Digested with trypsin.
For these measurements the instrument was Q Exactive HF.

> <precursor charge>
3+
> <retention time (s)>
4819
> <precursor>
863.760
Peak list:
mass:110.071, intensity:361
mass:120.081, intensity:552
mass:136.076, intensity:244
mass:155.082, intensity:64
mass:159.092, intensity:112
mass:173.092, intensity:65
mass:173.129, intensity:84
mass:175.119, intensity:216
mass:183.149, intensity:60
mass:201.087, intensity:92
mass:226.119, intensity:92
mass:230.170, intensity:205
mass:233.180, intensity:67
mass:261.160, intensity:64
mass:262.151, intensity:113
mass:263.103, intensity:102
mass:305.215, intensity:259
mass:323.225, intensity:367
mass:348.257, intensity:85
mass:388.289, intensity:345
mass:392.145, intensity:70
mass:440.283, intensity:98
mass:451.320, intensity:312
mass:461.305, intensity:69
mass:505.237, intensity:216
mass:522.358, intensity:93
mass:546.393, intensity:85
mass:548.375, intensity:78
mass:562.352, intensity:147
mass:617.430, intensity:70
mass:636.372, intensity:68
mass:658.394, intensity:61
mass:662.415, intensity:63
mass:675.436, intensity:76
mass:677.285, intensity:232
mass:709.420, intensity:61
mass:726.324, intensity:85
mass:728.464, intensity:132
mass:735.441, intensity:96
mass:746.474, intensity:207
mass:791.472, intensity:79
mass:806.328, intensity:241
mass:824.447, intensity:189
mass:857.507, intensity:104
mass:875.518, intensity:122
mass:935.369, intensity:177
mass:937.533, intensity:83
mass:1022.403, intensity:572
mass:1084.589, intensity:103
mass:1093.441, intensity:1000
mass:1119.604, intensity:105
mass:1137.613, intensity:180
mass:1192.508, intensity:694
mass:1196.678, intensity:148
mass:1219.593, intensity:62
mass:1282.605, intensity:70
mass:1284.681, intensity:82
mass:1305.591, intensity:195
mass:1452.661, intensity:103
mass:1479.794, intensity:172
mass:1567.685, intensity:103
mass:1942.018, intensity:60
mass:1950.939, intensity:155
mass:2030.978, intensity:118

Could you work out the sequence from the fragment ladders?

The precursor is at m/z 863.760, its charge is 3+, and its neutral mass is 2588.258 Da.

Here is the y series, read from the C-terminus and starting from water plus a proton (19.018):
y1 175.119: +156.101 = R
y2 262.151: +87.032 = S
y4 505.237: +243.086 = a mass that would fit D + Q, or E + N, or G + W
y6 677.285: +172.048 = a mass that would fit D + G
y7 806.328: +129.043 = E
y8 935.369: +129.041 = E
y9 1022.403: +87.034 = S
y10 1093.441: +71.038 = A
y11 1192.508: +99.067 = V
y12 1305.591: +113.083 = L/I
y13 1452.661: +147.070 = F
y14 1567.685: +115.024 = D
Interval from the last y ion to the full peptide (MH+): 1021.58 = a gap, not read here

The b ions, taken from the N-terminus, build up from a proton (1.007):
b2 201.087: +200.080 = a mass that would fit A + E
b4 746.474: +545.387 = a mass that would fit K(+304.21) + L/I
b5 875.518: +129.044 = E
b7 1137.613: +262.095 = a mass that would fit D + F, or M + M
b8 1284.681: +147.068 = F

Across the two ladders, b 875.518 to the complement of y 1567.685: 147.07 = F

Reading, N- to C-terminus: (200.080 Da)(545.387 Da)EFDFLVASEE(172.048 Da)(243.086 Da)SR (unresolved stretches are given as masses). Read L as L or I.

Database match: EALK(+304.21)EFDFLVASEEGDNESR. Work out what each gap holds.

Gap 200.080 -> EA (200.080)
Gap 545.387 -> LK(+304.21) (545.386)
Gap 172.048 -> GD (172.048)
Gap 243.086 -> NE (243.086)
The peptide's calculated mass is 2588.257 Da.

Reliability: 99%
Annotation:
mz,ion
1093.441,y10
1192.508,y11
1022.403,y9
120.081,imm F
305.215,cleaved tag
806.328,y7
677.285,y6
175.119,y1
505.237,y4
746.474,b4
1305.591,y12
824.447,int K(+304.21)EFD
1137.613,b7
935.369,y8
1479.794,b10-NH3
562.352,int K(+304.21)E
728.464,b4-H2O
875.518,b5
262.151,y2
1119.604,b7-H2O
857.507,b5-H2O
1567.685,y14
1452.661,y13
263.103,int FD
201.087,b2
546.393,int LK(+304.21)
1284.681,b8
675.436,int LK(+304.21)E
392.145,int EFD
617.430,int ALK(+304.21)
173.092,a2
261.160,int FL
709.420,int K(+304.21)EF